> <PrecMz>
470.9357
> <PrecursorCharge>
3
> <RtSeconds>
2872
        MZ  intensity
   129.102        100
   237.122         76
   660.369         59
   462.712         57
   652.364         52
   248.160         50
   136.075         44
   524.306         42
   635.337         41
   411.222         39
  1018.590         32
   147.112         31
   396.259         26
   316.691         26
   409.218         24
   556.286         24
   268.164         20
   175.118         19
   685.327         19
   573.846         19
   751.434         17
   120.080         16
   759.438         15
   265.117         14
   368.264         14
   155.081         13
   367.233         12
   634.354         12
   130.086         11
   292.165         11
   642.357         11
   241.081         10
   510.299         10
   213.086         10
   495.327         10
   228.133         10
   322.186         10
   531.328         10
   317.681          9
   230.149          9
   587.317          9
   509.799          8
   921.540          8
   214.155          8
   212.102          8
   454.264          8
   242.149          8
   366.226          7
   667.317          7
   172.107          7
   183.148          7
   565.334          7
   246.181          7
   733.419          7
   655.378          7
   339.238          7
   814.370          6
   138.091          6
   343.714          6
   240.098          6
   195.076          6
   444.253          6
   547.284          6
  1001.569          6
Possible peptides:
* TYKPGLVQLYTK: 0.99
Calculated monoisotopic mass: 1409.7919 Da
Explained intensity: 71%
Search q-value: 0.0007
Source protein: dolichyl-phosphooligosaccharide-protein glycotransferase (NVIE_025270, A0A060HUN4)
Observed mass: 1409.785 Da
Residues whose order the peaks leave open: none
Peak identities: 129.102 -> y_1-H2O, 130.086 -> y_1-NH3, 136.075 -> Imm-Y, 147.112 -> y_1, 155.081 -> PG internal, 214.155 -> QL-CO internal, 228.133 -> VQ internal, 230.149 -> y_2-H2O, 237.122 -> a_2, 242.149 -> QL internal, 248.160 -> y_2, 265.117 -> b_2, 268.164 -> PGL internal, 292.165 -> YK internal, 317.681 -> y_5-H2O++, 367.233 -> PGLV internal, 396.259 -> KPGL internal, 411.222 -> y_3, 444.253 -> b_8++, 509.799 -> y_9++, 510.299 -> y_9++ iso1, 524.306 -> y_4, 547.284 -> b_5, 565.334 -> y_10-NH3++, 573.846 -> y_10++, 634.354 -> y_5-H2O, 635.337 -> y_5-NH3, 642.357 -> b_6-H2O, 652.364 -> y_5, 655.378 -> y_11++, 660.369 -> b_6, 733.419 -> y_6-H2O, 751.434 -> y_6, 759.438 -> b_7, 921.540 -> y_8, 1001.569 -> y_9-NH3, 1018.590 -> y_9

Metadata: Organism(s): Nitrososphaera viennensis EN76. Recorded for this sample: strain: EN76; material: membrane protein complex (ammonia monooxygenase band); treatment: DSSO cross-linking; medium: freshwater medium with ammonium chloride and pyruvate, continuous culture; extract: DDM membrane extract, BN-PAGE band 7. The digesting enzyme was trypsin. Instrument: Q Exactive HF (fragmentation by HCD).